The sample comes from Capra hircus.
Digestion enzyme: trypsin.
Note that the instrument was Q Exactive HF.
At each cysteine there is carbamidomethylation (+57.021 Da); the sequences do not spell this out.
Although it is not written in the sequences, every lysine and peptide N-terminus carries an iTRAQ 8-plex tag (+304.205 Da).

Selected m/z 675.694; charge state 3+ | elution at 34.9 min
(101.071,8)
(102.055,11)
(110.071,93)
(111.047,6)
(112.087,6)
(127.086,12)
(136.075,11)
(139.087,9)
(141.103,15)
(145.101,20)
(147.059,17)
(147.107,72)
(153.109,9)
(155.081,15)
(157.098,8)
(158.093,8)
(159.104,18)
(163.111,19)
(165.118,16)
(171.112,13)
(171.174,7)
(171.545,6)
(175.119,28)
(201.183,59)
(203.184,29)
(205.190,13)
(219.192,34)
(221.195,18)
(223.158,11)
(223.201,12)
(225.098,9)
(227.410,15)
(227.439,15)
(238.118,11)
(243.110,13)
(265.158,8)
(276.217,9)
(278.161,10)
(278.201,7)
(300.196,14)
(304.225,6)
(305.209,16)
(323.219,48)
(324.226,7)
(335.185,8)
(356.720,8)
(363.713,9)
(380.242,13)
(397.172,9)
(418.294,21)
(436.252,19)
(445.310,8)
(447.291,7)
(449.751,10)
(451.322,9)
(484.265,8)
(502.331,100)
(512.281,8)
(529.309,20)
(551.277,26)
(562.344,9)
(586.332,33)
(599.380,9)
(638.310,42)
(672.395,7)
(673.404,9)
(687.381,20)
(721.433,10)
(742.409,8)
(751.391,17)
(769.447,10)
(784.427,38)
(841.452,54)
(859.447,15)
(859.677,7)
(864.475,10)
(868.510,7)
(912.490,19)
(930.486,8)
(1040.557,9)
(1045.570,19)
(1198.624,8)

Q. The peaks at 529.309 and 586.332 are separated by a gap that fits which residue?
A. Spacing 57.023 -> glycine (G), residue mass 57.021.

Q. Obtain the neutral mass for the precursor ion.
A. Mass (neutral) 2024.060 Da, computed as (m/z − 1.00728) × 3.

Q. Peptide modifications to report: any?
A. Modifications to report: none.

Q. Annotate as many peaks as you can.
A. {"y1": 175.12, "y5": 529.31, "y5++": 265.16, "y6": 586.33, "y7": 687.38, "y8": 784.43, "y9": 841.45, "y10": 912.49, "y12": 1040.56, "b4++": 356.72, "b5": 769.45, "b6++": 449.75, "y1-NH3": 158.09, "y5-NH3": 512.28, "y7-H2O++": 335.19, "b7-H2O++": 484.27, "imm(E)": 102.06, "imm(R-NH3)": 112.09}

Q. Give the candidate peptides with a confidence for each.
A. RGPPGESGAAGPTGPIGSR
Estimated probability: 0.99

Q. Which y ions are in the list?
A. y1, y5, y6, y7, y8, y9, y10 and y12.

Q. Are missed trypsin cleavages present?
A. It contains 1, located after R1.

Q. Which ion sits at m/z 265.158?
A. m/z 265.158 = y5++; the last 5 residues (PIGSR), charge 2+.

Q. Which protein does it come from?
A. Collagen type I alpha 2 chain (COL1A2, A0A452G3V6), residues 403 to 421 (shared; other genes: 6).